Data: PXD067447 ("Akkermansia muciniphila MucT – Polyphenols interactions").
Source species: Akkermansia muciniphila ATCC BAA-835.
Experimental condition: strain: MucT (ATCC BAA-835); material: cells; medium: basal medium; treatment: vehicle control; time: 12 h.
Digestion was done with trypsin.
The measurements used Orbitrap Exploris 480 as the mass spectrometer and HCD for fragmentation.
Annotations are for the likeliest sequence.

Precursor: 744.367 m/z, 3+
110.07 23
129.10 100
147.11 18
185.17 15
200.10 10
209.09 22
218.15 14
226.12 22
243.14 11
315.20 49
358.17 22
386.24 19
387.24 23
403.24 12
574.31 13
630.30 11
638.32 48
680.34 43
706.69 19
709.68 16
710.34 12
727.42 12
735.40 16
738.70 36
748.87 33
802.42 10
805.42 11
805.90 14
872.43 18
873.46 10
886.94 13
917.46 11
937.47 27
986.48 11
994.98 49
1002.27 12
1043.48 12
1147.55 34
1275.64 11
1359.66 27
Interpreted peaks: [(110.07, "immonium H"), (129.10, "y1-H2O"), (147.11, "y1"), (218.15, "y2"), (226.12, "b2-NH3"), (243.14, "b2"), (358.17, "b3"), (680.34, "y12(2+)"), (738.70, "p-NH3(3+)"), (748.87, "y13(2+)"), (872.43, "b7"), (886.94, "y15(2+)"), (937.47, "y16(2+)"), (994.98, "y17(2+)"), (1359.66, "y12")]
Suggested sequence: NKDTYIHPDNSRFPNDVAK (prob. 0.90)
PTMs: none | Intensity explained: 51% | Backbone bonds with an ion: 7 of 18 | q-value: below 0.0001 | Species: Akkermansia muciniphila